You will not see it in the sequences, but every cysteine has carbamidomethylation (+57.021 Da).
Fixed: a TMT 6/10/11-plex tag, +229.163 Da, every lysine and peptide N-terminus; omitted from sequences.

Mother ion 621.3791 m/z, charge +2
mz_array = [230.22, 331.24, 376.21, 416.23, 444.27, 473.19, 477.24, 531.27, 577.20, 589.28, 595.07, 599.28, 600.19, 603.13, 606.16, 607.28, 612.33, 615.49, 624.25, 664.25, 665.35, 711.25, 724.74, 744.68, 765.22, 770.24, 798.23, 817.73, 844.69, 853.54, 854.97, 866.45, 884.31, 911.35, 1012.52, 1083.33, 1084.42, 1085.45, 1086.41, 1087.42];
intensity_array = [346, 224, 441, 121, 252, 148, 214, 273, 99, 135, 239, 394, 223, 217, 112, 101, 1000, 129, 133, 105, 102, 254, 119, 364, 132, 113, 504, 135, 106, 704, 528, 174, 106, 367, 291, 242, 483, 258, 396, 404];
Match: TLSSFTK
Confidence in the match: 99%
Alternatives: none close
Modifications: only the fixed ones
Chemical formula: C51[13C]8H98N10[15N]2O16
Monoisotopic mass: 1240.7433 Da
Mass error: +0.3 ppm
Source protein: Synaptotagmin-3 (Syt3, O35681)
Position in protein: 569-575
Neutral mass: 1240.744 Da
Residues whose order the peaks leave open: none
Peaks accounted for:
331.24,b1
376.21,y1
416.23,a2
444.27,b2
477.24,y2
531.27,b3
612.33,precursor-H2O(2+)
624.25,y3
711.25,y4
798.23,y5
866.45,b6
911.35,y6

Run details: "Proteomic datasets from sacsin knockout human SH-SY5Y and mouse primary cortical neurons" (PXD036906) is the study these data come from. Source species: Mus musculus. Cleavage enzyme: trypsin. How were the ions fragmented? By CID. Fragment m/z values are accurate only to about 0.5.